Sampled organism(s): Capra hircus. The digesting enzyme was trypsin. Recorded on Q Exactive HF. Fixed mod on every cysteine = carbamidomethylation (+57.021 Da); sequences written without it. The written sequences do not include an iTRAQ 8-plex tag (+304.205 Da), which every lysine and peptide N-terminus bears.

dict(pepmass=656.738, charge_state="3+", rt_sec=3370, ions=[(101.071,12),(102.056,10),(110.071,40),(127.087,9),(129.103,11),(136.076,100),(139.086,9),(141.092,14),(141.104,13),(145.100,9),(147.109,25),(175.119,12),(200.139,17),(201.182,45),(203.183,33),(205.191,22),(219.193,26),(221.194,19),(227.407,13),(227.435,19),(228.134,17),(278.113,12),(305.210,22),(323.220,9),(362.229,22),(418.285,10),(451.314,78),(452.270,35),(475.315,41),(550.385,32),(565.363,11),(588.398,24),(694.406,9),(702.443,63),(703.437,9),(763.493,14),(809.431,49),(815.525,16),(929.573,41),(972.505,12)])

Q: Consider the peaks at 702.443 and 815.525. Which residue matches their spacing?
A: The spacing comes out at 113.082. That corresponds to leucine or isoleucine (L/I), residue mass 113.084.

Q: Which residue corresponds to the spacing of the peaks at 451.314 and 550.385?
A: The observed gap, 99.071, agrees with the residue mass of valine (V), 99.068.

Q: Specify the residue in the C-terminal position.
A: Lysine, K.

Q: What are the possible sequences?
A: GILNLNIYNVVK
Posterior probability: 0.99

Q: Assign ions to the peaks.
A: 136.076 = imm(Y), 451.314 = y1, 702.443 = b4, 475.315 = b2, 929.573 = b6, 550.385 = y2, 588.398 = b3, 305.210 = intact tag, 362.229 = b1, 228.134 = internal LN, 200.139 = internal LN-28, 815.525 = b5, 763.493 = y4, 278.113 = internal YN

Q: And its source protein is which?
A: 1-phosphatidylinositol 4,5-bisphosphate phosphodiesterase gamma (PLCG2, A0A452EZW1), residues 848 to 859 (not unique: other genes encoding it, 3).

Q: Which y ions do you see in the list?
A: y1, y2 and y4.

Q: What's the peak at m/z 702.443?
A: Peak at m/z 702.443, assigned b4: the first 4 residues (GILN), charge 1+.